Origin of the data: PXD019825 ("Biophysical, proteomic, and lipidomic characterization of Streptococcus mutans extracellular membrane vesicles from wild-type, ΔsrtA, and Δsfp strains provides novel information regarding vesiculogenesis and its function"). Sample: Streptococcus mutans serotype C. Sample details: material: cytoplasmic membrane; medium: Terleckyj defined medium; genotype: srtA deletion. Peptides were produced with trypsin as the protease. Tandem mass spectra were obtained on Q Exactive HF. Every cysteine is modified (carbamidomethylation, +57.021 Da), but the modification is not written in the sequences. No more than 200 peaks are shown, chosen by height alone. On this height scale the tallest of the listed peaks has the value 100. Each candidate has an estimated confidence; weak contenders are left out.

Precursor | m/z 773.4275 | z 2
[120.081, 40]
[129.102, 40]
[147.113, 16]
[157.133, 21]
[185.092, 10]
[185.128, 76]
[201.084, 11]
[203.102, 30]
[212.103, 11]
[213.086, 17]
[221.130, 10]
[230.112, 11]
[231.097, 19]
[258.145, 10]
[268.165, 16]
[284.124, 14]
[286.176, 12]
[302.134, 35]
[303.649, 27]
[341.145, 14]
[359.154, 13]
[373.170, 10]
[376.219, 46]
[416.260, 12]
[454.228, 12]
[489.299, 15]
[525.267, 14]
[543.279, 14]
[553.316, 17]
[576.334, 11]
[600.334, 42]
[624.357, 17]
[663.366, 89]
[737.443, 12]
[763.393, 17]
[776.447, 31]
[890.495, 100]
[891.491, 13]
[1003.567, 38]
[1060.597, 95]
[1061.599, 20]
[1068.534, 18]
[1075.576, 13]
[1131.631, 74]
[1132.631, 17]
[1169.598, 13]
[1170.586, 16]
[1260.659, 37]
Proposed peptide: IATEAGINLSSLTQK (prob. 99%)
Formula: C66H116N18O24
Intensity explained: 74%
Source protein: Levansucrase (ftf, P11701)
Position in protein: 160-174
Organism: Streptococcus mutans
Neutral mass: 1544.840 Da
What each peak is: 129.10 y1-H2O, 147.11 y1, 157.13 a2, 185.13 b2, 203.10 internal TE-CO, 213.09 internal TE-H2O, 231.10 internal TE, 258.15 y2-NH3, 268.17 b3-H2O, 284.12 internal ATE-H2O, 286.18 b3, 302.13 internal ATE, 373.17 internal ATEA, 376.22 y3, 489.30 y4, 525.27 b6-H2O, 543.28 b6, 576.33 y5, 663.37 y6, 776.45 y7, 890.50 y8, 891.49 y8 isotope, 1003.57 y9, 1060.60 y10, 1061.60 y10 isotope, 1131.63 y11, 1132.63 y11 isotope, 1260.66 y12
Looks chimeric with: QTEIAQIYPDIQK (2+, m/z 773.91): 230.11 b2, 359.15 b3, 600.33 y5, 763.39 y6, 1075.58 y9